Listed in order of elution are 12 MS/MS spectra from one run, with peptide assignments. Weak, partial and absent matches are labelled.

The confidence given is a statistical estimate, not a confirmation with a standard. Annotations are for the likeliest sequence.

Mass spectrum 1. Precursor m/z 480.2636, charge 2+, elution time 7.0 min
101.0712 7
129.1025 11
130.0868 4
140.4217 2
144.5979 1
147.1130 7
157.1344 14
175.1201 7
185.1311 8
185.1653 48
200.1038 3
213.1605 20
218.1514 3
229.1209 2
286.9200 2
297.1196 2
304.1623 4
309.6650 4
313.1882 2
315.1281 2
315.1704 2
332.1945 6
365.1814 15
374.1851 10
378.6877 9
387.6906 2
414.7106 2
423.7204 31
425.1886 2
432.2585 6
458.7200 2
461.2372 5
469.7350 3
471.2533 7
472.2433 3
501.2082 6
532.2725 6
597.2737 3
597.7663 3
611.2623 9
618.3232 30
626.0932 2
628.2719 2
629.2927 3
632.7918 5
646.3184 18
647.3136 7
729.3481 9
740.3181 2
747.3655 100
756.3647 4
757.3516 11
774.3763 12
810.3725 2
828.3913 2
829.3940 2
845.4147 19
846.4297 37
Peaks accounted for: 175.1201 y1 | 304.1623 y2 | 432.2585 y3 | 618.3232 y5 | 309.6650 y5++ | 747.3655 y6 | 374.1851 y6++ | 846.4297 y7 | 423.7204 y7++ | 213.1605 b2 | 729.3481 y6-H2O | 365.1814 y6-H2O++ | 185.1653 a2 | 471.2533 p-H2O++ | 229.1209 VE internal
Peptide call: IVEGEKER (99%)

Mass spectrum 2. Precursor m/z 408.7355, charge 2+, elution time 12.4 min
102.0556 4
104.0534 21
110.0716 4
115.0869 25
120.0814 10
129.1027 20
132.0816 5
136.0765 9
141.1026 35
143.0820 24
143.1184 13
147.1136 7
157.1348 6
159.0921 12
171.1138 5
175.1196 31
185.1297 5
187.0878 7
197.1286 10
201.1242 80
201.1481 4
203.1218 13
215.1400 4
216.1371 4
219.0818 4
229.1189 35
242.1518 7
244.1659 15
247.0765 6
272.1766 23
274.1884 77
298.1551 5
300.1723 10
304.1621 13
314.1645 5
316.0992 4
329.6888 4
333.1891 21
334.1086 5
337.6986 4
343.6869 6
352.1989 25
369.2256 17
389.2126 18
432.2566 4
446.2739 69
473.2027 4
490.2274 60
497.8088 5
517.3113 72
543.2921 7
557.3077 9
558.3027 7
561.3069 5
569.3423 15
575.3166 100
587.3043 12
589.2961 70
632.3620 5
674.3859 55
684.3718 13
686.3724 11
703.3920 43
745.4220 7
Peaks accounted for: 175.1196 y1 | 333.1891 y3 | 446.2739 y4 | 575.3166 y5 | 674.3859 y6 | 337.6986 y6++ | 745.4220 y7 | 143.0820 b2 | 242.1518 b3 | 557.3077 y5-H2O | 115.0869 a2 | 102.0556 imm. E
Peptide call: AAVELSAR (99%)
Looks chimeric with: MDSLPPR (2+), giving 247.0765 b2 | 334.1086 b3 | 369.2256 y3 | 569.3423 y5 | 684.3718 y6

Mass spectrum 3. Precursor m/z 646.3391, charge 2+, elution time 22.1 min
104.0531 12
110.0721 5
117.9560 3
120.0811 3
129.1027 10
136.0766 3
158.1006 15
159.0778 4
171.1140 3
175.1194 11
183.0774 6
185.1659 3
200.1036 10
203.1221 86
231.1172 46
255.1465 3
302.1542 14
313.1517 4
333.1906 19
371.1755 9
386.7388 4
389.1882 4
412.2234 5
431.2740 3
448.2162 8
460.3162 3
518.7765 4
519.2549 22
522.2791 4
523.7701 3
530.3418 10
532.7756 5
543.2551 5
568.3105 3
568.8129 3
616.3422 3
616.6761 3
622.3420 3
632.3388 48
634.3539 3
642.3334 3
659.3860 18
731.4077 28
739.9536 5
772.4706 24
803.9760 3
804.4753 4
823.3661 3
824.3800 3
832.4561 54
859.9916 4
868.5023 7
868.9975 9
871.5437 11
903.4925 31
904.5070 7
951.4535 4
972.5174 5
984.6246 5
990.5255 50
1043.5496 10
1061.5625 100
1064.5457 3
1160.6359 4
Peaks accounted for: 175.1194 y1 | 333.1906 y3 | 448.2162 y4 | 519.2549 y5 | 632.3388 y6 | 731.4077 y7 | 832.4561 y8 | 903.4925 y9 | 990.5255 y10 | 1061.5625 y11 | 1160.6359 y12 | 231.1172 b2 | 302.1542 b3 | 389.1882 b4 | 972.5174 y10-H2O | 1043.5496 y11-H2O | 522.2791 y11-H2O++ | 371.1755 b4-H2O | 642.3334 b7-H2O | 203.1221 a2 | 159.0778 AS internal | 171.1140 VA internal | 104.0531 imm. M
Peptide call: MVASATVLADSAR (99%)
Looks chimeric with: AQEEHLDKLVLEVQKR (3+), giving 200.1036 b2 | 431.2740 y3 | 530.3418 y4 | 659.3860 y5 | 772.4706 y6 | 823.3661 b7 | 871.5437 y7 | 951.4535 b8 | 984.6246 y8 | 1064.5457 b9

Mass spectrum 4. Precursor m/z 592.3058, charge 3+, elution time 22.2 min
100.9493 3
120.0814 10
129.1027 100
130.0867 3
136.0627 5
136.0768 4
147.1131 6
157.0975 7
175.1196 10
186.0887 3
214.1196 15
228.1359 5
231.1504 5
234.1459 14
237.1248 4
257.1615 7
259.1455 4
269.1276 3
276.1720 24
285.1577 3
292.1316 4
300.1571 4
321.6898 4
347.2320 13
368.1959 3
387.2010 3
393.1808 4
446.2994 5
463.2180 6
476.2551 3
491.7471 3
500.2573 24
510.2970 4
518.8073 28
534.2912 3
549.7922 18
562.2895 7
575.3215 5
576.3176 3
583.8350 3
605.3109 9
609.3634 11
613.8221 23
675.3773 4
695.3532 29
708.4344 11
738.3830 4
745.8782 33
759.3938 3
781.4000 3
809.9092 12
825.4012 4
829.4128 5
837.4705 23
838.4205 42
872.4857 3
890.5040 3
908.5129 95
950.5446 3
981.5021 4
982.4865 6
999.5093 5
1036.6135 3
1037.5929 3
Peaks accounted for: 175.1196 y1 | 387.2010 y3 | 321.6898 y5++ | 999.5093 y8 | 500.2573 y8++ | 549.7922 y9++ | 613.8221 y10++ | 695.3532 y11++ | 745.8782 y12++ | 781.4000 y13++ | 809.9092 y14++ | 838.4205 y15++ | 157.0975 b2 | 214.1196 b3 | 285.1577 b4 | 981.5021 y8-H2O | 982.4865 y8-NH3 | 491.7471 y8-NH3++ | 605.3109 y10-NH3++ | 829.4128 y15-H2O++ | 368.1959 b5-H2O | 129.1027 a2 | 257.1615 a4 | 186.0887 GGA internal | 228.1359 QV internal | 292.1316 YQ internal | 393.1808 TYQ internal | 136.0768 imm. Y
Peptide call: VGGATYQVPMEVRPDR (99%)
Looks chimeric with: FKAEVYVLSK (2+), giving 147.1131 y1 | 234.1459 y2 | 276.1720 b2 | 347.2320 y3 | 446.2994 y4 | 476.2551 b4 | 575.3215 b5 | 609.3634 y5 | 708.4344 y6 | 738.3830 b6 | 837.4705 y7 | 908.5129 y8 | 950.5446 b8 | 1036.6135 y9

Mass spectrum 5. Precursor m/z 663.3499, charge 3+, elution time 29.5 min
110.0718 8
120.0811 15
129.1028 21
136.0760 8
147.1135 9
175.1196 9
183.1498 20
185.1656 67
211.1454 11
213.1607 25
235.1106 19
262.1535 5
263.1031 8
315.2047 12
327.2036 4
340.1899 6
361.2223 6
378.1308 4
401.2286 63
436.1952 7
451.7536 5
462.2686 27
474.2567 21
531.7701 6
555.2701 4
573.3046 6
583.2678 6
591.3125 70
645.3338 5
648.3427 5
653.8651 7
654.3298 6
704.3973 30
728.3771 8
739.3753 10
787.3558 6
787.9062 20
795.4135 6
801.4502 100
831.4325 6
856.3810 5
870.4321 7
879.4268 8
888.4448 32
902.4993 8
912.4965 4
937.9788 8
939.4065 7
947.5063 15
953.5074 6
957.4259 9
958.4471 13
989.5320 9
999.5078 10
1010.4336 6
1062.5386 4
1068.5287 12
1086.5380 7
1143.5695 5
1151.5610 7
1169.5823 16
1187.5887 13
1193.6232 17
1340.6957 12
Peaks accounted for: 175.1196 y1 | 262.1535 y2 | 361.2223 y3 | 462.2686 y4 | 591.3125 y5 | 704.3973 y6 | 801.4502 y7 | 401.2286 y7++ | 902.4993 y8 | 451.7536 y8++ | 989.5320 y9 | 1193.6232 y11 | 1340.6957 y12 | 739.3753 y13++ | 787.9062 y14++ | 888.4448 y16++ | 937.9788 y17++ | 213.1607 b2 | 327.2036 b3 | 648.3427 b6 | 795.4135 b7 | 999.5078 b9 | 1086.5380 b10 | 1187.5887 b11 | 573.3046 y5-H2O | 1068.5287 b10-H2O | 1169.5823 b11-H2O | 185.1656 a2 | 183.1498 PI-CO internal | 211.1454 PI internal | 235.1106 FS internal | 340.1899 PIE internal | 436.1952 NSPH internal | 110.0718 imm. H | 120.0811 imm. F
Peptide call: LVNSPHFGFSTPIETVSR (99%)
Looks chimeric with: DFDPEKFMPAK (2+), giving 147.1135 y1 | 263.1031 b2 | 315.2047 y3 | 378.1308 b3 | 947.5063 y8 | 1010.4336 b8 | 1062.5386 y9

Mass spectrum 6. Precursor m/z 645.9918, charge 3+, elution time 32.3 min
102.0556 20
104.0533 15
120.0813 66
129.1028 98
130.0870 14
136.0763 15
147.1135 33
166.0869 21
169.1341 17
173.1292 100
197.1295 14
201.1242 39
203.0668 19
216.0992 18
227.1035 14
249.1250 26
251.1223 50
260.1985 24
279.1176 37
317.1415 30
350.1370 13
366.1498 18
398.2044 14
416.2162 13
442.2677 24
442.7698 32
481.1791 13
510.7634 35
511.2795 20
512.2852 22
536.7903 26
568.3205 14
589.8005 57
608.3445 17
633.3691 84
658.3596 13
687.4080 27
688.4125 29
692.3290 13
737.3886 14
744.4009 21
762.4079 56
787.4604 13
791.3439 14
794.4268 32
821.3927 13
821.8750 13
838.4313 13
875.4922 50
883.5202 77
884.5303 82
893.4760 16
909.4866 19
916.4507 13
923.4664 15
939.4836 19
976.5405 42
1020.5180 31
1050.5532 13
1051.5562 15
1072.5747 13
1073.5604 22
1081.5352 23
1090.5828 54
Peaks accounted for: 147.1135 y1 | 197.1295 y3++ | 608.3445 y5 | 794.4268 y6 | 923.4664 y7 | 1020.5180 y8 | 510.7634 y8++ | 658.3596 b6 | 916.4507 b8 | 129.1028 y1-H2O | 130.0870 y1-NH3 | 102.0556 imm. E | 104.0533 imm. M | 120.0813 imm. F
Peptide call: LKEMGVEEPEWTNFVK (90%)

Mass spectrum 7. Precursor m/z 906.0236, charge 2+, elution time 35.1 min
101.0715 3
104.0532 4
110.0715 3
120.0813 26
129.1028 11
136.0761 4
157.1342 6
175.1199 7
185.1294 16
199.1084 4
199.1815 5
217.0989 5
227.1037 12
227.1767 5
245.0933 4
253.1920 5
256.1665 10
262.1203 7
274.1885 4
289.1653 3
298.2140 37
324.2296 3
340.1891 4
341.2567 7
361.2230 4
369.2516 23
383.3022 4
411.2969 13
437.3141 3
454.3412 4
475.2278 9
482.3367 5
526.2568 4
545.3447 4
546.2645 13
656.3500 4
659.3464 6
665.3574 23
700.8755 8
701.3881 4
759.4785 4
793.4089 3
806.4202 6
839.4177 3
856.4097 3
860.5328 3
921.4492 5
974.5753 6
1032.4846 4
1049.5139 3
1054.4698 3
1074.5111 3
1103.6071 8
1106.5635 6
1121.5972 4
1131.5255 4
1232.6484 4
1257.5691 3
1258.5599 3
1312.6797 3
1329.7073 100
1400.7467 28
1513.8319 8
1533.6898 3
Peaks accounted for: 175.1199 y1 | 274.1885 y2 | 361.2230 y3 | 545.3447 y5 | 759.4785 y7 | 860.5328 y8 | 974.5753 y9 | 1103.6071 y10 | 1232.6484 y11 | 1329.7073 y12 | 665.3574 y12++ | 1400.7467 y13 | 700.8755 y13++ | 1513.8319 y14 | 185.1294 b2 | 298.2140 b3 | 411.2969 b4 | 482.3367 b5 | 1312.6797 y12-NH3 | 656.3500 y12-H2O++ | 157.1342 a2 | 383.3022 a4 | 454.3412 a5 | 199.1084 PE-CO internal | 199.1815 LI-CO internal | 227.1037 PE internal | 227.1767 LI internal
Peptide call: ALIIAPEENTTLALSVR (99%)

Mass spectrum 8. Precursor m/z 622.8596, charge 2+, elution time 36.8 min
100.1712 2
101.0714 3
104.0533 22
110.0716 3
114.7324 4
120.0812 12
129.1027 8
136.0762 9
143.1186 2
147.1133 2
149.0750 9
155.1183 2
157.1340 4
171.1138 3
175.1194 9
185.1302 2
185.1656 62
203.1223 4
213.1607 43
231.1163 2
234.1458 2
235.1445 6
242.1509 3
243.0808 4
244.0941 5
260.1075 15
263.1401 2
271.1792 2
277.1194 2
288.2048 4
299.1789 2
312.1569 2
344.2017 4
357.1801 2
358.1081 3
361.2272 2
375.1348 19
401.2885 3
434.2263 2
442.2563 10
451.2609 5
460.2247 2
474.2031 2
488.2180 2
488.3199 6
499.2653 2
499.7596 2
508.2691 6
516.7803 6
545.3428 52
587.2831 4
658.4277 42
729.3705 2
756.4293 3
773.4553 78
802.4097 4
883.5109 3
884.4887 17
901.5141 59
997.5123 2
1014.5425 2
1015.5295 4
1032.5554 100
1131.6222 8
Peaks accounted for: 175.1194 y1 | 288.2048 y2 | 401.2885 y3 | 488.3199 y4 | 545.3428 y5 | 658.4277 y6 | 773.4553 y7 | 901.5141 y8 | 451.2609 y8++ | 1032.5554 y9 | 516.7803 y9++ | 1131.6222 y10 | 213.1607 b2 | 344.2017 b3 | 587.2831 b5 | 271.1792 y2-NH3 | 756.4293 y7-NH3 | 883.5109 y8-H2O | 884.4887 y8-NH3 | 442.2563 y8-H2O++ | 1014.5425 y9-H2O | 1015.5295 y9-NH3 | 508.2691 y9-NH3++ | 185.1656 a2 | 143.1186 IG-CO internal | 171.1138 IG internal | 203.1223 VM-CO internal | 231.1163 VM internal | 244.0941 QD internal | 260.1075 MQ internal | 357.1801 QDI internal | 375.1348 MQD internal | 474.2031 VMQD internal | 488.2180 MQDI internal | 101.0714 imm. Q | 104.0533 imm. M
Peptide call: LVMQDIGSILR (99%)

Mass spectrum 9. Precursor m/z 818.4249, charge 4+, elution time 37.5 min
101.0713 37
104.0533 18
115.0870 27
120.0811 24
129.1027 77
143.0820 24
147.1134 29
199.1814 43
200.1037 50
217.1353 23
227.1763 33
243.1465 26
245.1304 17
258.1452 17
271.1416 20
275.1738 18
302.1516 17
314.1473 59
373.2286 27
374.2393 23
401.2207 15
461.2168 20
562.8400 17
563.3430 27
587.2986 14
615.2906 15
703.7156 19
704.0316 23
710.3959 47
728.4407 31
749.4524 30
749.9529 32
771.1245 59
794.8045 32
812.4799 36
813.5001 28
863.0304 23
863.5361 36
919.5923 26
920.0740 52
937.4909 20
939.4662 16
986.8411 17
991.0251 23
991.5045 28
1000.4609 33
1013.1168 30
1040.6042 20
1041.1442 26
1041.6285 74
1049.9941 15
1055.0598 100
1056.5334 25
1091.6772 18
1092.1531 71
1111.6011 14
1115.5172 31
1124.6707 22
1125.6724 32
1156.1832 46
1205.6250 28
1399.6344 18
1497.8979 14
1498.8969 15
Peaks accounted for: 147.1134 y1 | 1055.0598 y20++ | 1111.6011 y21++ | 1205.6250 y23++ | 937.4909 y27+++ | 314.1473 b3 | 461.2168 b4 | 129.1027 y1-H2O | 101.0713 imm. Q | 104.0533 imm. M | 120.0811 imm. F
Peptide call: NAQFPFGVGMLPANTRPGSPTGGGNFYIFKK (60%)
Looks chimeric with: AAGATGWIVKPFKPEQLLAVVQK (3+), giving 143.0820 b2 | 200.1037 b3 | 271.1416 b4 | 275.1738 y2 | 374.2393 y3 | 615.2906 b7 | 1124.6707 y10

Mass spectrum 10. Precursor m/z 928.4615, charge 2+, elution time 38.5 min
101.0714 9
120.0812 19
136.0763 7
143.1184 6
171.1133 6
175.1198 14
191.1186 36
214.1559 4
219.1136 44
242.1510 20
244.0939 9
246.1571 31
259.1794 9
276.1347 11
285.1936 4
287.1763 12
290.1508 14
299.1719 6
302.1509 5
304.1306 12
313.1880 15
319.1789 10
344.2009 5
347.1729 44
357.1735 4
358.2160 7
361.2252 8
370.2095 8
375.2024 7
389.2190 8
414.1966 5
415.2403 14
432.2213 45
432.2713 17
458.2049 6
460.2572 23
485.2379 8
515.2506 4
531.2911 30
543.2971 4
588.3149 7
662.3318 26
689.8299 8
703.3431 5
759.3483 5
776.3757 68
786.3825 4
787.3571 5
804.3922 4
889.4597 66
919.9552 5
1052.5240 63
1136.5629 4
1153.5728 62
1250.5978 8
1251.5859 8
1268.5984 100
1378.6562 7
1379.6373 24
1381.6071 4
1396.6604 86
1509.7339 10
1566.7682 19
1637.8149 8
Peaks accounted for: 175.1198 y1 | 246.1571 y2 | 375.2024 y3 | 432.2213 y4 | 531.2911 y5 | 662.3318 y6 | 776.3757 y7 | 889.4597 y8 | 1052.5240 y9 | 1153.5728 y10 | 1268.5984 y11 | 1396.6604 y12 | 1509.7339 y13 | 1566.7682 y14 | 1637.8149 y15 | 219.1136 b2 | 290.1508 b3 | 347.1729 b4 | 460.2572 b5 | 588.3149 b6 | 703.3431 b7 | 804.3922 b8 | 759.3483 y7-NH3 | 1250.5978 y11-H2O | 1378.6562 y12-H2O | 1379.6373 y12-NH3 | 689.8299 y12-H2O++ | 786.3825 b8-H2O | 191.1186 a2 | 319.1789 a4 | 143.1184 GL-CO internal | 171.1133 GL internal | 214.1559 LQ-CO internal | 242.1510 LQ internal | 244.0939 QD internal | 276.1347 FAG internal | 299.1719 GLQ internal | 370.2095 AGLQ internal | 389.2190 FAGL internal | 101.0714 imm. Q | 120.0812 imm. F | 136.0763 imm. Y
Peptide call: AFAGLQDTYLNMVGEAR (99%)

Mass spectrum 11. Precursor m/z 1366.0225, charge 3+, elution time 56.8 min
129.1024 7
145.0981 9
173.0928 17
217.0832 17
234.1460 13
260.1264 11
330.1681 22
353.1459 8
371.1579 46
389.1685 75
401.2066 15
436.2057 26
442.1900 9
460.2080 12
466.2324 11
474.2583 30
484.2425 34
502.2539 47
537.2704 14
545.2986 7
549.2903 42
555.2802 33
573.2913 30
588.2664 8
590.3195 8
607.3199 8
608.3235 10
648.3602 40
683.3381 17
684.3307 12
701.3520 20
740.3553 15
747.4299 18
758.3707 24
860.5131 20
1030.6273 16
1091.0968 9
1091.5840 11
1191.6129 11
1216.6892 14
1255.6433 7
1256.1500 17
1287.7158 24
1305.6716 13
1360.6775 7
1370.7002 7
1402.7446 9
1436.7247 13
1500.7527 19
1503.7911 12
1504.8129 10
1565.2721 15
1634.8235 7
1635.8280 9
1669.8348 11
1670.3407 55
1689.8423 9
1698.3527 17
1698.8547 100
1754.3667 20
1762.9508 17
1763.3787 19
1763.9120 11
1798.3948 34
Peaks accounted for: 234.1460 y2 | 436.2057 y4 | 549.2903 y5 | 648.3602 y6 | 747.4299 y7 | 860.5131 y8 | 1030.6273 y10 | 1216.6892 y12 | 1287.7158 y13 | 1402.7446 y14 | 1503.7911 y15 | 1255.6433 y24++ | 1370.7002 y26++ | 1669.8348 y31++ | 1698.3527 y32++ | 173.0928 b2 | 260.1264 b3 | 389.1685 b4 | 502.2539 b5 | 573.2913 b6 | 701.3520 b7 | 758.3707 b8 | 129.1024 y1-H2O | 1689.8423 y32-NH3++ | 371.1579 b4-H2O | 484.2425 b5-H2O | 555.2802 b6-H2O | 683.3381 b7-H2O | 740.3553 b8-H2O | 145.0981 a2 | 474.2583 a5 | 545.2986 a6 | 217.0832 SE internal | 330.1681 SEI internal | 401.2066 ASEI internal | 1256.1500 y24++ M+1
Peptide call: TASEIAQGPLEQMMVEAEFGKTLMTDAGEGILVVLSDSK (99%)

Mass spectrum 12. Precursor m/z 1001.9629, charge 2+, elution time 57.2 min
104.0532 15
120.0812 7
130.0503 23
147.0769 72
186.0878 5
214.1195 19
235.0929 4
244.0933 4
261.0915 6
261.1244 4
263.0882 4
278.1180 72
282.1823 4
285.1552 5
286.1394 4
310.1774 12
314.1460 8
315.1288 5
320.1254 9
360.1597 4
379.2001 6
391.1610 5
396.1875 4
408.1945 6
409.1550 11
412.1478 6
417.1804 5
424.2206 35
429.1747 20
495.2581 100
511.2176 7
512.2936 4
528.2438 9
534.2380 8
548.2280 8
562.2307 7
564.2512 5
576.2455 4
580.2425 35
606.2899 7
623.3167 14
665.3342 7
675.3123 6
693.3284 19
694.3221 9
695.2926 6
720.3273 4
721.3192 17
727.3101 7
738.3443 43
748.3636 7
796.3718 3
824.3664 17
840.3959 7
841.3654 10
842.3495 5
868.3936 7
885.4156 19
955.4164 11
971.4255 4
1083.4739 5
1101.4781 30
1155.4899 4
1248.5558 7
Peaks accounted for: 147.0769 y1 | 278.1180 y2 | 409.1550 y3 | 841.3654 y7 | 1101.4781 y9 | 1248.5558 y10 | 130.0503 y1-NH3 | 261.0915 y2-NH3 | 1083.4739 y9-H2O | 310.1774 b3-NH3 | 424.2206 b4-NH3 | 495.2581 b5-NH3 | 623.3167 b6-NH3 | 738.3443 b7-NH3 | 885.4156 b8-NH3 | 186.0878 NA internal | 214.1195 VN internal | 235.0929 MM-CO internal | 244.0933 QD internal | 261.1244 PY internal | 263.0882 MM internal | 285.1552 VNA internal | 286.1394 GDL internal | 314.1460 NAQ internal | 315.1288 AQD internal | 320.1254 FGD internal | 360.1597 DFP internal | 391.1610 QDF internal | 408.1945 FPY internal | 417.1804 GDLM internal | 429.1747 NAQD internal | 580.2425 PYFGD internal | 693.3284 PYFGDL internal | 104.0532 imm. M | 120.0812 imm. F
Peptide call: QVVNAQDFPYFGDLMMQ (90%)

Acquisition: Species in the dataset: Nitratidesulfovibrio vulgaris str. Hildenborough and Methanococcus maripaludis S2. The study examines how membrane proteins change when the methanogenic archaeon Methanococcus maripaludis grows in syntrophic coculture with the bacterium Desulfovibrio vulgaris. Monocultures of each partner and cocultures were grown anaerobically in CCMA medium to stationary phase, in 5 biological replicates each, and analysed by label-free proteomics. Digestion of the proteins employed trypsin. Instrument: Orbitrap Exploris 480, HCD.